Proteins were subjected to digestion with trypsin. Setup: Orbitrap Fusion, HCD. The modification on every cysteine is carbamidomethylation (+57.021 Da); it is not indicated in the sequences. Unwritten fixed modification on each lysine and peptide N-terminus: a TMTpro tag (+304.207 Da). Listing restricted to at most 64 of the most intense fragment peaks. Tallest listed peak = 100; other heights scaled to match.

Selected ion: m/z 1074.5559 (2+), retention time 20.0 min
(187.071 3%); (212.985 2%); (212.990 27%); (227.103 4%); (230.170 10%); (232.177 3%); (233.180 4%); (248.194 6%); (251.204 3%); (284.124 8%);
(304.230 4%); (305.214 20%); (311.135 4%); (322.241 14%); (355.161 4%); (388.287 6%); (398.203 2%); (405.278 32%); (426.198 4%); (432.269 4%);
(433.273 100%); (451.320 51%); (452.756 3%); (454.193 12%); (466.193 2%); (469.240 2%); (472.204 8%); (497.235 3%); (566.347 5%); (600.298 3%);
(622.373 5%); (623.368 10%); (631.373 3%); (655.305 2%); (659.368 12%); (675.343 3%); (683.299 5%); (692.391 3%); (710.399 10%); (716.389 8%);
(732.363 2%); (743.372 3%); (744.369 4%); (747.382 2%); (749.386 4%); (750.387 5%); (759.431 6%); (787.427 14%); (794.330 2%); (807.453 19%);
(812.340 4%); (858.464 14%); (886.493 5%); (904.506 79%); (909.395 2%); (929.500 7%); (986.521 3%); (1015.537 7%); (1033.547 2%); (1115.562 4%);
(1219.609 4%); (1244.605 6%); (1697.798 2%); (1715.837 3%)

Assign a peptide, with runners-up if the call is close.
QPEGAAAGEEPPSGDK (confident, 99%)

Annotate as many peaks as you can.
{"b1": 433.273, "y6": 904.506, "y1": 451.320, "a1": 405.278, "tag ion": 305.214, "y5": 807.453, "b5": 787.427, "b6": 858.464, "b3": 659.368, "int PPSGD": 454.193, "y3": 623.368, "y4": 710.399, "b4": 716.389, "int PEG": 284.124, "y7-H2O": 1015.537, "b7": 929.500, "b10": 1244.605, "a5": 759.431, "y6-H2O": 886.493, "y2": 566.347, "b9": 1115.562, "int PE": 227.103, "y9": 1219.609, "int PEGA": 355.161, "int PEGAA": 426.198, "y15": 1715.837, "a3": 631.373, "int EG": 187.071, "y4-H2O": 692.391, "b8": 986.521, "int PEGAAA": 497.235, "y7": 1033.547, "b15": 1697.798}

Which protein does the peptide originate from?
Synapse-associated protein 1 (Syap1, A6K2N4), residues 13 to 28.

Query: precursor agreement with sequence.
The expected m/z is 1074.5569, making the error -0.9 ppm.